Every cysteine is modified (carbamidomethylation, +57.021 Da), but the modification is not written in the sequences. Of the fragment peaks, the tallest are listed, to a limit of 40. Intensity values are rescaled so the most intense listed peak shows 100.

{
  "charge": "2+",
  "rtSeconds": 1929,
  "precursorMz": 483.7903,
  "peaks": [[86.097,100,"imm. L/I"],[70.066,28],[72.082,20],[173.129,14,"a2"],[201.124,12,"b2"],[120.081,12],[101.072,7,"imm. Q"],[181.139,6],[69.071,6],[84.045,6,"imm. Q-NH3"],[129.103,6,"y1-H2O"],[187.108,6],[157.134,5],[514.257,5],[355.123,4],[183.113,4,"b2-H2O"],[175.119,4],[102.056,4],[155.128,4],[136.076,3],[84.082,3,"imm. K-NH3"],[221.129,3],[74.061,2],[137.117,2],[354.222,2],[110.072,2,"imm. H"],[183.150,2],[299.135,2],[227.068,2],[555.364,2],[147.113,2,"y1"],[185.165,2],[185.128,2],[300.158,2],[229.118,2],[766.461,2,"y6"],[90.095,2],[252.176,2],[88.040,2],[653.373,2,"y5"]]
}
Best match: ISLIQHQK
Posterior probability: 60%
Close rivals: n/a
Neutral mass: 965.566 Da

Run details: organism=Homo sapiens. Sample conditions: material: cell lysate; treatment: SPROX oxidation in chemical denaturant. Fragmented using HCD.